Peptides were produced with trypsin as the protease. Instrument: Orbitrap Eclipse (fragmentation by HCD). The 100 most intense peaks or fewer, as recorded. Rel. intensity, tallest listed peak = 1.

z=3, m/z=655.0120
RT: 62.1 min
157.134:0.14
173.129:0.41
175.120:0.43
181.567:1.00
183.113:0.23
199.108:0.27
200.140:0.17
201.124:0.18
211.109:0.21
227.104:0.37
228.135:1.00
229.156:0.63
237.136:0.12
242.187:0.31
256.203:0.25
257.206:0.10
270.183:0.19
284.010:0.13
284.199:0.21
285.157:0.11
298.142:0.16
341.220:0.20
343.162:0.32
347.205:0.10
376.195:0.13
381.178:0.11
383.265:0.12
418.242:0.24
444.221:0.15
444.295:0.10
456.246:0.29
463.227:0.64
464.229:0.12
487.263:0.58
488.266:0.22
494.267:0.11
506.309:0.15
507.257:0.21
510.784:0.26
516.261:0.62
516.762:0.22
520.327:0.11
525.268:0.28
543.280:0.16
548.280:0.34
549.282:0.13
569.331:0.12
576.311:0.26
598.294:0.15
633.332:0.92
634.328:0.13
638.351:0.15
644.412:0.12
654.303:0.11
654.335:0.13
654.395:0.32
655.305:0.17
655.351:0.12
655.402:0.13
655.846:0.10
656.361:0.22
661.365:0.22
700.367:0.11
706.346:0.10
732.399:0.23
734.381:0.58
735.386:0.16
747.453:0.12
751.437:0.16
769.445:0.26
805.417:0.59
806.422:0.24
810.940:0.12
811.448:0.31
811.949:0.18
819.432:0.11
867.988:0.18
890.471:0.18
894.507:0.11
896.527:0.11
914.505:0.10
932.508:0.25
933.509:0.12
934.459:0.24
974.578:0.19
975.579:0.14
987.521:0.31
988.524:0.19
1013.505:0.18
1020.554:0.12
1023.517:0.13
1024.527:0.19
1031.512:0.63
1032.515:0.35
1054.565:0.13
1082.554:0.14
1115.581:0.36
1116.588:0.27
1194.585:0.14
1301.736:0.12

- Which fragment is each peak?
  - y_1, 175.12
- y_3, 376.20
- y_4, 463.23
- y_5, 576.31
- y_6, 633.33
- y_7, 734.38
- y_8, 805.42
- y_9, 934.46
- y_10, 1031.51
- y_10^2, 516.26
- y_11, 1194.59
- b_2, 201.12
- b_5, 543.28
- b_7, 769.45
- b_8, 932.51
- y_10-H2O, 1013.51
- y_10-H2O^2, 507.26
- b_2-H2O, 183.11
- b_3-H2O, 298.14
- b_5-H2O, 525.27
- b_6-H2O, 638.35
- b_7-H2O, 751.44
- b_8-H2O, 914.51
- a_2, 173.13
- internal GK[Acetyl]L, 341.22
- internal DGK[Acetyl], 343.16
- internal LDGK[Acetyl], 456.25
- y_4 iso1, 464.23
- y_10^2 iso1, 516.76
- y_7 iso1, 735.39
- y_8 iso1, 806.42
- b_8 iso1, 933.51
- y_10 iso1, 1032.52

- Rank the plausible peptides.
  SLDGK[Acetyl]LIYPEATGISSNR
ID confidence: 0.99

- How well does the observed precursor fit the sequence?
  The expected m/z is 655.0092, making the error +4.2 ppm.